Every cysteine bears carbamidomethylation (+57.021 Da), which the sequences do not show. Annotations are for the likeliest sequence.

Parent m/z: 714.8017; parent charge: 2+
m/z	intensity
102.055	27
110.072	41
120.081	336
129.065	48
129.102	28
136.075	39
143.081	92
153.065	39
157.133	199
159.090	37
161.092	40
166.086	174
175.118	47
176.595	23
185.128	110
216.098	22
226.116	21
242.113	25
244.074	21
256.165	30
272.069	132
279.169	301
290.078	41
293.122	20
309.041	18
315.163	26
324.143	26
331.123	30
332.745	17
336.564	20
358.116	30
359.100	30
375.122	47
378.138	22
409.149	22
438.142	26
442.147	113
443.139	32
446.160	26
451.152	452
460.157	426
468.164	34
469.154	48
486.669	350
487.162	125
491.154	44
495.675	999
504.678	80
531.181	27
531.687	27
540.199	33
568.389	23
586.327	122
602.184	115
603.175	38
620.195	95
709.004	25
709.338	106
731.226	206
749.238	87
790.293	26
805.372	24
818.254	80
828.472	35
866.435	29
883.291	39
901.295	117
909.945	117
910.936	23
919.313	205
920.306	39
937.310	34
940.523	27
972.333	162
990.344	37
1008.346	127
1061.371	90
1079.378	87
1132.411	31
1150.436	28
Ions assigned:
120.081: immonium F
279.169: y2
731.226: b6-H2O
919.313: b8-H2O
166.086: y1
272.069: b2-H2O
1008.346: b9
487.162: b4-H2O
602.184: b5-H2O
620.195: b5
1061.371: b10-H2O
1079.378: b10
749.238: b6
818.254: b7-H2O
491.154: internal CSQD
290.078: b2
920.306: b8-NH3
603.175: b5-NH3
990.344: b9-H2O
937.310: b8
1132.411: b11-H2O
256.165: internal AAI
359.100: b3-H2O
331.123: internal SQD
1150.436: b11
102.055: a1
315.163: internal TAAA
Call: ECSQDESTAAAIF
Probability: 0.99
Formula: C58H89N15O25S; Calculated mass: 1427.5875 Da; Precursor error: +1.0 ppm; Bond coverage: 8 of 12; Order taken from the database: E1-C2, S3-D5, S7-T8

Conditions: Sample from Mus musculus. Peptides were produced with trypsin as the protease. The mass spectrometer used for acquisition was Q Exactive Plus.